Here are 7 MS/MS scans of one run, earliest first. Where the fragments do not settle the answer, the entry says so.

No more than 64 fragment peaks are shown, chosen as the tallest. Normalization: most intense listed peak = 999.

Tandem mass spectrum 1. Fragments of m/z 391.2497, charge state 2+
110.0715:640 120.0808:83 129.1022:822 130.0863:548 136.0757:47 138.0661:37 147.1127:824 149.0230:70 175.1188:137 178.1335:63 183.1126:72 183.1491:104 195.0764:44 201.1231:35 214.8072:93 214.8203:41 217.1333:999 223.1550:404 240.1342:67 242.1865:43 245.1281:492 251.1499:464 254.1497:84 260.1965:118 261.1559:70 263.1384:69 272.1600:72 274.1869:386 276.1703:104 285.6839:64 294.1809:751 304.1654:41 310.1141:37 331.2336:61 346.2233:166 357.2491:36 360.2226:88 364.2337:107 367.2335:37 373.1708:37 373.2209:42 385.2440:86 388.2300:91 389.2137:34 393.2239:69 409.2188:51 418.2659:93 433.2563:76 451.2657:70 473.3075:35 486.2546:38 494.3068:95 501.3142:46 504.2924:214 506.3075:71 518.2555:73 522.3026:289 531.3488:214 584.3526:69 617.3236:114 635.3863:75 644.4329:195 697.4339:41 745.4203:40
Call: HILSALK, tentative, 45%; alternatively HILSAIK, tentative, 45%
Annotation (first sequence): 110.0715 imm. H | 129.1022 y1-H2O | 130.0863 y1-NH3 | 147.1127 y1 | 201.1231 y4-NH3 2+ | 217.1333 b4-H2O 2+ | 223.1550 a2 | 242.1865 y2-H2O | 251.1499 b2 | 254.1497 internal LSA-H2O | 260.1965 y2 | 272.1600 internal LSA | 331.2336 y3 | 346.2233 b3-H2O | 364.2337 b3 | 385.2440 internal ILSA | 418.2659 y4 | 433.2563 b4-H2O | 451.2657 b4 | 494.3068 a5 | 504.2924 b5-H2O | 522.3026 b5 | 531.3488 y5 | 635.3863 b6 | 644.4329 y6

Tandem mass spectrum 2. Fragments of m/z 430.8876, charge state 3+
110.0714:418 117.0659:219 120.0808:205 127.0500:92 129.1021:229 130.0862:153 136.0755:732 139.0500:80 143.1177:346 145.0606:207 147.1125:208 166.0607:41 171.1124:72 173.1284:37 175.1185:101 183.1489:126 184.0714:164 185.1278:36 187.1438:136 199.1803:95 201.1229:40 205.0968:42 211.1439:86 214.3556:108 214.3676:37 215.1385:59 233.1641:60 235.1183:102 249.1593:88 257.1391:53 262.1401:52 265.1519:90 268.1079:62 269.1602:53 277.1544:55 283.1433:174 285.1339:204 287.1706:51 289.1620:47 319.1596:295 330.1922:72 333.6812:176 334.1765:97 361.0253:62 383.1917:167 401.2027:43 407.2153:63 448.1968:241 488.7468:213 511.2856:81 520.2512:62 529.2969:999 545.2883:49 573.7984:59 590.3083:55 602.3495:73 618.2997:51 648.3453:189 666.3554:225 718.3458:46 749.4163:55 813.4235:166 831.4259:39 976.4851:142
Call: unassigned

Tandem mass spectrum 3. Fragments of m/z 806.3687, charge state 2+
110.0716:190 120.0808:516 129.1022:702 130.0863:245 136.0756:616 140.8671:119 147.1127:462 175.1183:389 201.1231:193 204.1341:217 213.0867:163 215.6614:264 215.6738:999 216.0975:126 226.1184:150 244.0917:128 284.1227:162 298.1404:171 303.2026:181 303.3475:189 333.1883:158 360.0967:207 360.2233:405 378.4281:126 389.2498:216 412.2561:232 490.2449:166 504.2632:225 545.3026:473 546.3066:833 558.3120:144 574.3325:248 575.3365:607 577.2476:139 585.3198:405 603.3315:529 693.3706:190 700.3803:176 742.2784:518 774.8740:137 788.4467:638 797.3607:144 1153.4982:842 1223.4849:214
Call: no confident match

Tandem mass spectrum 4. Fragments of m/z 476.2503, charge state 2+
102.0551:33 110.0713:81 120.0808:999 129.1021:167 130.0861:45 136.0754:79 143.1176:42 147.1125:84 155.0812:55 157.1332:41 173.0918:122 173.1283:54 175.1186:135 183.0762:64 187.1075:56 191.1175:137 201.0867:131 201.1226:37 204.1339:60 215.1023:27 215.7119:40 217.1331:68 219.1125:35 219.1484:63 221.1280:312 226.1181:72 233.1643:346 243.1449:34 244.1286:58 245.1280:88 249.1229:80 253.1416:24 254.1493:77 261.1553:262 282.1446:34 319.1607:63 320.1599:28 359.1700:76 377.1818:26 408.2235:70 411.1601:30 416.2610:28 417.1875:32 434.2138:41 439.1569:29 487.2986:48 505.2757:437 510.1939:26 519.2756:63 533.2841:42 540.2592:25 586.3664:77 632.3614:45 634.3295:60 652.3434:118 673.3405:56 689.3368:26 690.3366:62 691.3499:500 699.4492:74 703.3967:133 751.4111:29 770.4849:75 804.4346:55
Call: EAVFPFNK, fairly confident, 95%
Precursor mass error: -0.1 ppm
Intensity explained: 54%
Annotation: 102.0551 a1 | 120.0808 imm. F | 129.1021 y1-H2O | 130.0861 y1-NH3 | 147.1125 y1 | 173.0918 a2 | 183.0762 b2-H2O | 201.0867 b2 | 217.1331 internal FP-CO | 243.1449 y2-H2O | 244.1286 y2-NH3 | 245.1280 internal FP | 253.1416 y4 2+ | 261.1553 y2 | 282.1446 b3-H2O | 359.1700 internal PFN | 408.2235 y3 | 505.2757 y4 | 652.3434 y5 | 691.3499 b6 | 751.4111 y6

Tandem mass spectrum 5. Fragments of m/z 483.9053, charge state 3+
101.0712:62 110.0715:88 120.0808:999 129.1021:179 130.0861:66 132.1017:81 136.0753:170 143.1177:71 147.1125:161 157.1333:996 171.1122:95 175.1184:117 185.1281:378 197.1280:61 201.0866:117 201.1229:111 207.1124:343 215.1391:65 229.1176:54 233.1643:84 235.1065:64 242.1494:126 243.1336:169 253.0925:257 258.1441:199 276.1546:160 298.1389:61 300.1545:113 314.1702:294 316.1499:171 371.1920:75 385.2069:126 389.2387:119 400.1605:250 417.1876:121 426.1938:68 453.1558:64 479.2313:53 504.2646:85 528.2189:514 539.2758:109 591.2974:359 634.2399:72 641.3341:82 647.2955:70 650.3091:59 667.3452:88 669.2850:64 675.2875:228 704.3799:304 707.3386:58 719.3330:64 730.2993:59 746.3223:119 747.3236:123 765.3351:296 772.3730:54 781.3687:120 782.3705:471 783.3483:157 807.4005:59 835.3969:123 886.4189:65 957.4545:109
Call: TLFMANMSHEIR, leaning, 80%; alternatively QLEAELDM[+15.9949]LNEK with an M+1 precursor, doubtful, 5%
Annotation (first sequence): 110.0715 imm. H | 120.0808 imm. F | 175.1184 y1 | 197.1280 b2-H2O | 215.1391 b2 | 479.2313 y8 2+ | 641.3341 y5 | 772.3730 y6 | 886.4189 y7 | 957.4545 y8

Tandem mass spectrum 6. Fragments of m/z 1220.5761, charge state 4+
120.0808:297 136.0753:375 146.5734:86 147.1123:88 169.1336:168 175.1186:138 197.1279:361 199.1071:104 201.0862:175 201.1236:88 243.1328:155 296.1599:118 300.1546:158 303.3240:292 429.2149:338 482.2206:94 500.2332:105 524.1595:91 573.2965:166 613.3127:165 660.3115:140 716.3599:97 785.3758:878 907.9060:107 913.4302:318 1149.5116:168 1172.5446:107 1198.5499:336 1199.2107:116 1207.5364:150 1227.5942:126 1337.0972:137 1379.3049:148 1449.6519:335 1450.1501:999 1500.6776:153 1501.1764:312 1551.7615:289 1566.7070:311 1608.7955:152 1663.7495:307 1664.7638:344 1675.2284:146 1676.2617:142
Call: no confident match

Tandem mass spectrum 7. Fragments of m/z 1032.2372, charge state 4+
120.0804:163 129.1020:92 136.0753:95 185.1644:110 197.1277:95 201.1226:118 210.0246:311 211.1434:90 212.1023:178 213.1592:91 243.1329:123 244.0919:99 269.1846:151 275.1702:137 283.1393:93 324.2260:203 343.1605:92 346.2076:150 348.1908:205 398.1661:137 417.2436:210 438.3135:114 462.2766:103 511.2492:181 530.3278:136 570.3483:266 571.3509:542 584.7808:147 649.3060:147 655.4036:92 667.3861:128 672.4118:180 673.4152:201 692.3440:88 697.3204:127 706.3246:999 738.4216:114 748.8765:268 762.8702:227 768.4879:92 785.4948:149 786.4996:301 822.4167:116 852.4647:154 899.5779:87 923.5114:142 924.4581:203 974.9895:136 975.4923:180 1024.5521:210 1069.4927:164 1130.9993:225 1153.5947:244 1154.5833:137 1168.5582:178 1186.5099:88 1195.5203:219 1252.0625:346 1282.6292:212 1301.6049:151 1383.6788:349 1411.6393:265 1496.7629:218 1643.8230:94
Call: no reliable match

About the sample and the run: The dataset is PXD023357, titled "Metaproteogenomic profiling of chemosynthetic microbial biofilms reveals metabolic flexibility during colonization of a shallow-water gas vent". Metaproteogenomic study of filamentous chemosynthetic microbial biofilms at a shallow-water CO2/H2S gas vent, comparing a young biofilm (grown 4 days on glass slides) with an established filament community on rocks. One sample of each stage was analysed by label-free metaproteomics, with metagenomes used for protein identification. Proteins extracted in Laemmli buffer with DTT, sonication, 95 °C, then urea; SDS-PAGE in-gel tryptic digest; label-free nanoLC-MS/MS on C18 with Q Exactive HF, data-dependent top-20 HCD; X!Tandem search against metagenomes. Peptides were generated by digestion with trypsin.